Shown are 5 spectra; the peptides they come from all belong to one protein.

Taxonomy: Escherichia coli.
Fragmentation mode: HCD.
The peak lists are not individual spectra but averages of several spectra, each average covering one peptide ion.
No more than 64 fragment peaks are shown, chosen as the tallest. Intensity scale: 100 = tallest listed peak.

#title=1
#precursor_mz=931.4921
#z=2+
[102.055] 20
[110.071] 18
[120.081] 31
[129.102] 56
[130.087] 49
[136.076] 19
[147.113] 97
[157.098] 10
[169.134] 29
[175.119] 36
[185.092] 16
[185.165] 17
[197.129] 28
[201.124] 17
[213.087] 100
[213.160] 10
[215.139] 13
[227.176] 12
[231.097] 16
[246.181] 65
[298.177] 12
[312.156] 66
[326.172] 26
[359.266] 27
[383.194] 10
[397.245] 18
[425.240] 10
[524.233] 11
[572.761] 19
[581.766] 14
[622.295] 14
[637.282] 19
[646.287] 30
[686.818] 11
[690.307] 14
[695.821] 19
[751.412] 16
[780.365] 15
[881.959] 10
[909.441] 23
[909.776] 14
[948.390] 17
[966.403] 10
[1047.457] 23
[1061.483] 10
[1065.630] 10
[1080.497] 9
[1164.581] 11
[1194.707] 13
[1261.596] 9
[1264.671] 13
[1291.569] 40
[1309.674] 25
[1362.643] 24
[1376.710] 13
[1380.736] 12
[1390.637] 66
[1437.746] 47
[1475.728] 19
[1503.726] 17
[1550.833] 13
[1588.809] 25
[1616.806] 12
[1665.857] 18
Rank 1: VPDIGADEVEITEILVK + a sodium ion in place of a proton (+21.982 Da) (site open)
Match confidence: firm, 99%
Fragment assignments: 102.055 = E immonium, 129.102 = y1-H2O, 130.087 = y1-NH3, 147.113 = y1, 169.134 = a2, 185.092 = PD-CO internal, 185.165 = LV-CO internal, 197.129 = b2, 213.087 = PD internal, 213.160 = LV internal, 215.139 = IT internal, 227.176 = IL internal, 231.097 = TE internal, 246.181 = y2, 312.156 = b3, 326.172 = PDI internal, 359.266 = y3, 383.194 = PDIG internal, 397.245 = a4, 425.240 = b4, 690.307 = b7, 881.959 = y16++, 1047.457 = b10, 1261.596 = b12, 1362.643 = a13, 1380.736 = y12, 1390.637 = b13, 1437.746 = y13, 1475.728 = a14, 1503.726 = b14, 1550.833 = y14, 1588.809 = a15, 1616.806 = b15, 1665.857 = y15

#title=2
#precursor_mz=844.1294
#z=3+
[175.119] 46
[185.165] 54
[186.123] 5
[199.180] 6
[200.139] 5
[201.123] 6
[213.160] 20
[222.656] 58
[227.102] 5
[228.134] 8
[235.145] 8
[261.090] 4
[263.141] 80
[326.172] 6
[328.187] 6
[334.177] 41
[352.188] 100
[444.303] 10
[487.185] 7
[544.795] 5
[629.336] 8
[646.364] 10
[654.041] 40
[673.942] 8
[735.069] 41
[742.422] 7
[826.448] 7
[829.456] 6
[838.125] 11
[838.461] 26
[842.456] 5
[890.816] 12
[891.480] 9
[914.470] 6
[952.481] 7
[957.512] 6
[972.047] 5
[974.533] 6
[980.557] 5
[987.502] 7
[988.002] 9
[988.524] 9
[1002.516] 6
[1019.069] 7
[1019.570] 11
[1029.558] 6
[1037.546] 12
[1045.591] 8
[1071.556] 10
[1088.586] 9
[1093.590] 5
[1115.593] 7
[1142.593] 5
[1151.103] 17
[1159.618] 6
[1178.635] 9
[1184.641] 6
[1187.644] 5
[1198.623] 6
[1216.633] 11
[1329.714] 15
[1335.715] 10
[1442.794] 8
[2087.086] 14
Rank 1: VIDGADGARFITIINNTLSDIRR
Match confidence: firm, 99%
Fragment assignments: 175.119 = y1, 185.165 = a2, 200.139 = IN-CO internal, 201.123 = LS internal, 213.160 = b2, 222.656 = y3++, 228.134 = IN internal, 328.187 = b3, 444.303 = y3, 544.795 = y9++, 629.336 = y5-NH3, 646.364 = y5, 735.069 = y20+++, 742.422 = y6-NH3, 838.125 = p-H2O+++, 838.461 = p-H2O+++ iso1, 957.512 = y8-NH3, 972.047 = y17-NH3++, 974.533 = y8, 980.557 = y17++, 1029.558 = y18-NH3++, 1071.556 = y9-NH3, 1088.586 = y9, 1093.590 = y20-NH3++, 1115.593 = b11, 1151.103 = y21-NH3++, 1159.618 = y21++, 1178.635 = b22++, 1184.641 = y10-NH3, 1198.623 = b12-H2O, 1216.633 = b12, 1329.714 = b13, 1442.794 = b14, 2087.086 = b20

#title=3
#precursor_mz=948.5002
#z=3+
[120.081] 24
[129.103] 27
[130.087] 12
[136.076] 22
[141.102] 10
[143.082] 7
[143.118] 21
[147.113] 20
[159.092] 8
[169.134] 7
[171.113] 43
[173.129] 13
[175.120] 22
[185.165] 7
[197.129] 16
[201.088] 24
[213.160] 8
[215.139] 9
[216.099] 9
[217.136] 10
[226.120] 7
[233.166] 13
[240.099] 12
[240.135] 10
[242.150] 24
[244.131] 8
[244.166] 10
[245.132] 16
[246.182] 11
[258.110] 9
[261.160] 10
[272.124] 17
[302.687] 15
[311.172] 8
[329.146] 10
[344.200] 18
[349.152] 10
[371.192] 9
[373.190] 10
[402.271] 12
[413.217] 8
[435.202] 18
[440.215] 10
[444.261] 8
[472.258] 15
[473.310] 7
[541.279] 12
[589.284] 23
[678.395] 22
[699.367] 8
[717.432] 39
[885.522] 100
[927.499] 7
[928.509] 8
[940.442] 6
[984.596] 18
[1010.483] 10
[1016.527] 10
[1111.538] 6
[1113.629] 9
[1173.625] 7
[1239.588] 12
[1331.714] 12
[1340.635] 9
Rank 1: VAAEQSLITVEGDKASMEVPAPFAGVVK
Match confidence: firm, 99%
Fragment assignments: 120.081 = F immonium, 129.103 = y1-H2O, 130.087 = y1-NH3, 143.082 = AA internal, 143.118 = a2, 147.113 = y1, 169.134 = VP-CO internal, 171.113 = b2, 173.129 = y3++, 197.129 = VP internal, 201.088 = AE internal, 215.139 = IT internal, 216.099 = QS internal, 217.136 = PF-CO internal, 240.099 = EQ-H2O internal, 242.150 = b3, 244.131 = DK internal, 245.132 = PF internal, 246.182 = y2, 258.110 = EQ internal, 272.124 = AAE internal, 329.146 = AEQ internal, 371.192 = b4, 373.190 = PFAG internal, 402.271 = y4, 413.217 = PAPF internal, 472.258 = PFAGV internal, 473.310 = y5, 541.279 = PAPFAG internal, 699.367 = b7, 717.432 = y7, 885.522 = y9, 984.596 = y10, 1016.527 = y20++, 1113.629 = y11, 1331.714 = y13

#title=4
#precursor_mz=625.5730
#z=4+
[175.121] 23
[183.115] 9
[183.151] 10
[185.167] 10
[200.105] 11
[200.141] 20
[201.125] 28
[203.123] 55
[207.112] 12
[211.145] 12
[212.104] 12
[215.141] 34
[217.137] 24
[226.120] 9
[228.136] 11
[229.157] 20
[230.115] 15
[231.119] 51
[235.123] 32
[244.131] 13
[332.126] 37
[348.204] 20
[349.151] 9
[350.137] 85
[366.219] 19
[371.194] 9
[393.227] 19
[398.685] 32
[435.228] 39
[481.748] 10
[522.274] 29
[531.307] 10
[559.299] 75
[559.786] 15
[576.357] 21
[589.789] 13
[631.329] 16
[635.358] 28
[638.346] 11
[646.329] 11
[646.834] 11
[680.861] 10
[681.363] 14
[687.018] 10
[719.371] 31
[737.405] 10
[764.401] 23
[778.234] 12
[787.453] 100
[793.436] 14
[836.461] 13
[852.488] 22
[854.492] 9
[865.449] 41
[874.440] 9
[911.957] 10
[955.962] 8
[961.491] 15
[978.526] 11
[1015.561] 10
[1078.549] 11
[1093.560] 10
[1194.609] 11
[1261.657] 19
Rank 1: VMIPHVTHFDKTDITELEAFR
Match confidence: firm, 99%
Fragment assignments: 175.121 = y1, 203.123 = a2, 231.119 = b2, 348.204 = IPH internal, 393.227 = y3, 522.274 = y4, 635.358 = y5, 687.018 = y17+++, 719.371 = y12++, 764.401 = y6, 865.449 = y7, 911.957 = y15++, 961.491 = y16++, 978.526 = y8, 1078.549 = y18++, 1093.560 = y9, 1194.609 = y10

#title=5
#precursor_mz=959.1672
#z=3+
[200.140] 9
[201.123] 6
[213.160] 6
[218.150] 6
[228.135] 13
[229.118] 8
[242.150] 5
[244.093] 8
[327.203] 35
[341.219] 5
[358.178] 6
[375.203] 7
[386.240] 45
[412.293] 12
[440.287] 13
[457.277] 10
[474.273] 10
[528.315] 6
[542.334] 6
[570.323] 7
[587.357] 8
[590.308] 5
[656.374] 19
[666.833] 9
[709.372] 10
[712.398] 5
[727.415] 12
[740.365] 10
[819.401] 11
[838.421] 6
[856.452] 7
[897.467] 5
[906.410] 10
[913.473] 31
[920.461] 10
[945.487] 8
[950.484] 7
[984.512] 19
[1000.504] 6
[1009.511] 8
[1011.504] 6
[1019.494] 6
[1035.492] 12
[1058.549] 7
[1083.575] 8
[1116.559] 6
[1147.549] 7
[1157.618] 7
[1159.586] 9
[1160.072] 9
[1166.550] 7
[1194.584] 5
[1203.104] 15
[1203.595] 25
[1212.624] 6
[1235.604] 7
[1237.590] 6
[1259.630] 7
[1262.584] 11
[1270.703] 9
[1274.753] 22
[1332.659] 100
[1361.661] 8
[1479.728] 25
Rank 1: VNVGDKVSTGSLIM[Oxidation]VFEVAGEAGAAAPAAK
Match confidence: firm, 99%
Fragment assignments: 200.140 = y2-H2O, 201.123 = y2-NH3, 218.150 = y2, 228.135 = VAG internal, 386.240 = y4, 457.277 = y5, 528.315 = y6, 656.374 = y8, 709.372 = b14++, 712.398 = b7, 727.415 = y9, 856.452 = y10, 913.473 = y11, 984.512 = y12, 1083.575 = y13, 1157.618 = b12, 1212.624 = y14, 1270.703 = b13

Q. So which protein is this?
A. Dihydrolipoyllysine-residue acetyltransferase component of pyruvate dehydrogenase complex (aceF, P06959).

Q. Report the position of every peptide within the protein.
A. VPDIGADEVEITEILVK (7-23), VNVGDKVSTGSLIMVFEVAGEAGAAAPAAK (162-191), VAAEQSLITVEGDKASMEVPAPFAGVVK (232-259), VMIPHVTHFDKTDITELEAFR (421-441), VIDGADGARFITIINNTLSDIRR (605-627).

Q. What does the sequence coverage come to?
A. Coverage = 119/630 residues = 19%.